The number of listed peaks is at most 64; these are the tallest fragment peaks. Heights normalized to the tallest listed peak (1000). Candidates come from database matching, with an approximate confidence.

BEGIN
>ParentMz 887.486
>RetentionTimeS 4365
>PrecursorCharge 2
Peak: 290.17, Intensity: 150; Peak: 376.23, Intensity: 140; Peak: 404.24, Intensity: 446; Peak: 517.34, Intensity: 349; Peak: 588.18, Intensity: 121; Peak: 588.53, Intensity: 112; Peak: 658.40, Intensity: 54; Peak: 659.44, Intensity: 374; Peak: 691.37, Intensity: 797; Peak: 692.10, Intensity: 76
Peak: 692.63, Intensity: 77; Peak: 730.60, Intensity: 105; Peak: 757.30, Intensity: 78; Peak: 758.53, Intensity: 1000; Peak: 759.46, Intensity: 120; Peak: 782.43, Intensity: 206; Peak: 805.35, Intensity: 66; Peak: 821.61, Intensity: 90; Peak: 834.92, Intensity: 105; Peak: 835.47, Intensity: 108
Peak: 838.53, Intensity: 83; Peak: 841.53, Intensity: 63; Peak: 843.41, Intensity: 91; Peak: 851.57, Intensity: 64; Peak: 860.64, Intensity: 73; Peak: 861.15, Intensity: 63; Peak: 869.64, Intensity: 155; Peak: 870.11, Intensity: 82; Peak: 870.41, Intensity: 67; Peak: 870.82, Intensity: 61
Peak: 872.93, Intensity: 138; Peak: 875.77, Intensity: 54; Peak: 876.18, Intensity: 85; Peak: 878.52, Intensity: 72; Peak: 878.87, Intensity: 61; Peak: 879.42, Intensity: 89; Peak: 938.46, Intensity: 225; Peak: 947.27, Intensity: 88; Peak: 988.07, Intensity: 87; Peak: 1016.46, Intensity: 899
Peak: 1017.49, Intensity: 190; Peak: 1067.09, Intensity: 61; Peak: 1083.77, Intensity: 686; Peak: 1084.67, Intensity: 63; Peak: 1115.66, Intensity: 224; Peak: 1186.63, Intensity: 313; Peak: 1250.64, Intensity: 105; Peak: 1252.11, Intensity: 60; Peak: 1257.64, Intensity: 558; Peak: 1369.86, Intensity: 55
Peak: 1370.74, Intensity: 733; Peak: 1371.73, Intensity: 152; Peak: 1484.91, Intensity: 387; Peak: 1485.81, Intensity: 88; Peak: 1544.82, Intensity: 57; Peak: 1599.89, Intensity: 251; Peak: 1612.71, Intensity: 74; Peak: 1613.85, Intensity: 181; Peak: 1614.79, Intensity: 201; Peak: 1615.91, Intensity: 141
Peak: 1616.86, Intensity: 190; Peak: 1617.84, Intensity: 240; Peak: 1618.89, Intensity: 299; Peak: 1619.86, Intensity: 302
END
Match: [+304.2071]-VIAAVPLDGSAADDR (confidence 99%)
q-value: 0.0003
Source protein: Putative acyl-peptide hydrolase (KY5_6825, A0A291QK62)
Taxon: Streptomyces formicae
Residues the ladder does not order: P6-D8, G9-A12
Fragment ions: [(290.17, "y2"), (691.37, "y7"), (1016.46, "y10"), (1115.66, "y11"), (1186.63, "y12"), (1257.64, "y13"), (1370.74, "y14"), (404.24, "b1"), (517.34, "b2"), (588.53, "b3"), (659.44, "b4"), (758.53, "b5"), (1083.77, "b8"), (1369.86, "b12"), (1484.91, "b13"), (1599.89, "b14"), (838.53, "b6-NH3"), (376.23, "a1"), (730.60, "a5"), (878.52, "parent-H2O++"), (759.46, "b5 isotope"), (1017.49, "y10 isotope"), (1084.67, "b8 isotope"), (1371.73, "y14 isotope"), (1485.81, "b13 isotope")]

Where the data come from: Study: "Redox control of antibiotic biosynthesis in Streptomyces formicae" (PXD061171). The sample was sourced from Streptomyces formicae. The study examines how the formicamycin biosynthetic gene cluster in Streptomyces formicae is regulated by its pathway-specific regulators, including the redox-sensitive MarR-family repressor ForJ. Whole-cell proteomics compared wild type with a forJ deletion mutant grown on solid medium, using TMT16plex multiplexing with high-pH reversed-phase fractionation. Recorded for this sample: material: whole-cell biomass; medium: SFM agar; time: 5 days growth. Proteolysis: trypsin. The measurements used Orbitrap Eclipse as the mass spectrometer and CID for fragmentation. The fragment scans are low resolution (about ±0.5 m/z).